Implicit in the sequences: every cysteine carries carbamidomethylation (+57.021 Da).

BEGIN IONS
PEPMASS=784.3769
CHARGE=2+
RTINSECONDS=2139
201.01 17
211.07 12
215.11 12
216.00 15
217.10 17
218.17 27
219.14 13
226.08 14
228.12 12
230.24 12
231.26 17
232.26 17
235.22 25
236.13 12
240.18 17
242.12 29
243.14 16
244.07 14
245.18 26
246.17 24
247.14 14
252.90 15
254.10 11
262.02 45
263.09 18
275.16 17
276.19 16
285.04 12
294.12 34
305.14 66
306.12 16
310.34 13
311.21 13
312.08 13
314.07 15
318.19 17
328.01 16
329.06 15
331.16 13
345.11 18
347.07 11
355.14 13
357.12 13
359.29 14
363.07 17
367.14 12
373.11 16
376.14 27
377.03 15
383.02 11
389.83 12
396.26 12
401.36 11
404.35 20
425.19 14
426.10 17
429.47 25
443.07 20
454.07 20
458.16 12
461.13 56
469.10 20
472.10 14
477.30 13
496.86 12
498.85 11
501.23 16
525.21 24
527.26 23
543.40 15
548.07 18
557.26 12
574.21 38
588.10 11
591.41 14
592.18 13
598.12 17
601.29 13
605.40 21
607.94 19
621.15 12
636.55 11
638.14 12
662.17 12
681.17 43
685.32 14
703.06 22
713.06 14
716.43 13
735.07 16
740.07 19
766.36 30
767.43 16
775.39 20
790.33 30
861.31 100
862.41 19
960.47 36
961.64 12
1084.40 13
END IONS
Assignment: M(ox)NTNMVASELGVSAK (probable) or MNTNM(ox)VASELGVSAK (unlikely)
Elemental formula: C63H110N18O24S2
Theoretical neutral mass: 1566.7382 Da
Precursor error: +0.7 ppm
Bonds covered: 10 of 14
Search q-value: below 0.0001
Protein: Chromosome-anchoring protein RacA (racA, P45870)
Position in protein: 1-15
Protein's organism: Bacillus subtilis
Order not fixed by the main ion series: M1-N2, N4-M5, S8-E9, A14-K15
Marked peaks, assuming the first:
y2	218.17
y3	305.14
y4	404.35
y5	461.13
y6	574.21
y8	790.33
y9	861.31
y10	960.47
b2	262.02
b3	363.07
b5	607.94
b3-H2O	345.11
p-H2O²⁺	775.39
y9 isotope	862.41
y10 isotope	961.64

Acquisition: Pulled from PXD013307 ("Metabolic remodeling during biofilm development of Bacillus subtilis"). Organism(s): Bacillus subtilis subsp. subtilis NCIB 3610 = ATCC 6051 = DSM 10. Peptides were produced with trypsin as the protease. For these spectra the fragmentation method was HCD. Fragments were measured at unit resolution, so match them within 0.5 m/z.